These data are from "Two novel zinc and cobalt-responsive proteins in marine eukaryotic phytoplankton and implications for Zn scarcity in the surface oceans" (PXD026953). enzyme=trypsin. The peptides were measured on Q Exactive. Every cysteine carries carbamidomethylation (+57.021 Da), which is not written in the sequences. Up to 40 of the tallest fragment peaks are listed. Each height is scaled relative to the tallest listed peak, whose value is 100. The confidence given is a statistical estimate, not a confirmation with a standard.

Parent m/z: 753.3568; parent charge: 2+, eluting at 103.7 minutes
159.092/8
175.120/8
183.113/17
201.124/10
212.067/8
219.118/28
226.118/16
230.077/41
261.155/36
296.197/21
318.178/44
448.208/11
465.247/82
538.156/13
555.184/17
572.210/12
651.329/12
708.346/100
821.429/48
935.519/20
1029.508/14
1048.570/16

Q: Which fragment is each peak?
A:
- immonium W, 159.092
- b2-18, 212.067
- b2, 230.077
- y2, 261.155
- y3, 318.178
- y4, 465.247
- b5-17, 555.184
- b5, 572.210
- y5, 651.329
- y6, 708.346
- y7, 821.429
- y9, 1048.570

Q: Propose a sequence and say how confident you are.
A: NDNNNLLGWFGNK (99%)